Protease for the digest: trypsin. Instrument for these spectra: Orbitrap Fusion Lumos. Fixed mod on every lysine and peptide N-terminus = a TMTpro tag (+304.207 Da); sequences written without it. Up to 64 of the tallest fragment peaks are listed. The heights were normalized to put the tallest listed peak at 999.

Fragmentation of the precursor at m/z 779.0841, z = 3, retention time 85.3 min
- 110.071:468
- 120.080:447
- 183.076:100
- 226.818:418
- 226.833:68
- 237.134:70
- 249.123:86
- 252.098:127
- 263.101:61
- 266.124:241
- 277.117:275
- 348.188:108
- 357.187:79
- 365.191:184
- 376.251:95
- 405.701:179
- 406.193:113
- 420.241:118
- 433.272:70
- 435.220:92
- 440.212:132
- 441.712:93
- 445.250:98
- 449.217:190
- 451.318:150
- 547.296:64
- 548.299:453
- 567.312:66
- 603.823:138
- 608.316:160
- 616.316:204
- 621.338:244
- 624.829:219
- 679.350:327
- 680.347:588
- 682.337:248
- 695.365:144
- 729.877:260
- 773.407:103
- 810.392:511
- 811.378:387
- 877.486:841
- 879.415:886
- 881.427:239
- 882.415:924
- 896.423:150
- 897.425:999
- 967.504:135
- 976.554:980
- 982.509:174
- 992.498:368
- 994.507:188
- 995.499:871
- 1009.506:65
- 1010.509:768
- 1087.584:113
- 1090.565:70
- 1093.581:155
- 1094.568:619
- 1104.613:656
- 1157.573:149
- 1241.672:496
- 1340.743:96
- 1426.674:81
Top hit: DFN(+0.98)EALVHQVVVAYAAGAR
Est. probability: 0.99
Modified residues: deamidation on N3
Formula: C99[13C]7H164N26[15N]2O31
Monoisotopic mass: 2334.2293 Da
Mass error: +0.5 ppm
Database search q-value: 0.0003
Explained peaks: 110.071 = imm(H) | 120.080 = imm(F) | 237.134 = internal-VH | 263.101 = internal-FN(+0.98) | 266.124 = internal-HQ | 357.187 = y(4)-NH3 | 365.191 = internal-VHQ | 420.241 = b(1) | 445.250 = y(5) | 567.312 = b(2) | 608.316 = y(6) | 616.316 = b(8) 2+ | 621.338 = y(12) 2+ | 679.350 = y(7) | 680.347 = b(9) 2+ | 682.337 = b(3) | 729.877 = b(10) 2+ | 773.407 = precursor-NH3 3+ | 811.378 = b(4) | 877.486 = y(9) | 882.415 = b(5) | 967.504 = a(6) | 976.554 = y(10) | 995.499 = b(6) | 1087.584 = y(11)-NH3 | 1094.568 = b(7) | 1104.613 = y(11) | 1241.672 = y(12) | 1340.743 = y(13)